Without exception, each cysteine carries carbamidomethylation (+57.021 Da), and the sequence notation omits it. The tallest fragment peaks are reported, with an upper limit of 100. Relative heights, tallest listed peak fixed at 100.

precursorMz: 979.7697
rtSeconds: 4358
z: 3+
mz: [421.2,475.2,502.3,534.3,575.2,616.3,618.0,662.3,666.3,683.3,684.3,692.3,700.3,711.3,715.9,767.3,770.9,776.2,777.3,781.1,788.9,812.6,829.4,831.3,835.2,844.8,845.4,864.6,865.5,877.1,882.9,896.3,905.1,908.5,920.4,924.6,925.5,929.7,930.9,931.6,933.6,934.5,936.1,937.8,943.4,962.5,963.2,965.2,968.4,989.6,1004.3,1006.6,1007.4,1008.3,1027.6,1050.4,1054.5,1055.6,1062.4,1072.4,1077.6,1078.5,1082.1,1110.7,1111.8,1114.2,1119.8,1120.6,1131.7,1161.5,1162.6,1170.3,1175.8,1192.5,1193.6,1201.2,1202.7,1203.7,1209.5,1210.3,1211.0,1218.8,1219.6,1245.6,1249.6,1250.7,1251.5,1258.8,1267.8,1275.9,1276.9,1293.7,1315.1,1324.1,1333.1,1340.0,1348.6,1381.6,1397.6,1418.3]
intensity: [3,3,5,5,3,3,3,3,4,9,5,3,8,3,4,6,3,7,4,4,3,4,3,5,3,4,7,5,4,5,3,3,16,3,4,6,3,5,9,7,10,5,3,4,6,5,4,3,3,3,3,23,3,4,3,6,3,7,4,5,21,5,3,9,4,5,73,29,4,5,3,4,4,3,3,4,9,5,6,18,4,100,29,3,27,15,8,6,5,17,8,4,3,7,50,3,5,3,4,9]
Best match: LCNNPTPQFGGKDCVGDATENQICNK
Estimated probability: 99%
Not ruled out: none in contention
Modified residues: only the fixed ones; Elemental formula: C119H189N37O44S3; Calculated monoisotopic mass: 2936.2851 Da; Mass error: +0.7 ppm; Share of listed intensity explained: 46%; Bond coverage: 12 of 25; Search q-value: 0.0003; Precursor neutral mass: 2936.287 Da
What each peak is: 421.2 (y3), 502.3 (b4), 534.3 (y4), 683.3 (b6-NH3), 684.3 (b6-NH3 M+1), 700.3 (b6), 905.1 (y16++), 930.9 (b17++), 933.6 (y17++), 1006.6 (y8), 1077.6 (y9), 1078.5 (y9 M+1), 1110.7 (y20-H2O++), 1119.8 (y20++), 1192.5 (y10), 1202.7 (b22++), 1218.8 (y22++), 1249.6 (y11), 1250.7 (y11 M+1), 1275.9 (y23++), 1348.6 (y12)

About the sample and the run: The specimen is from Canis lupus familiaris. Sample conditions: strain: MDCK; material: extracellular vesicles from conditioned medium; medium: MEM with 5% exosome-depleted FBS; extract: ultracentrifugation pellet, tryptic digest. The digest was prepared with trypsin. Spectra from LTQ Orbitrap Elite. The fragment scans are low resolution (about ±0.5 m/z).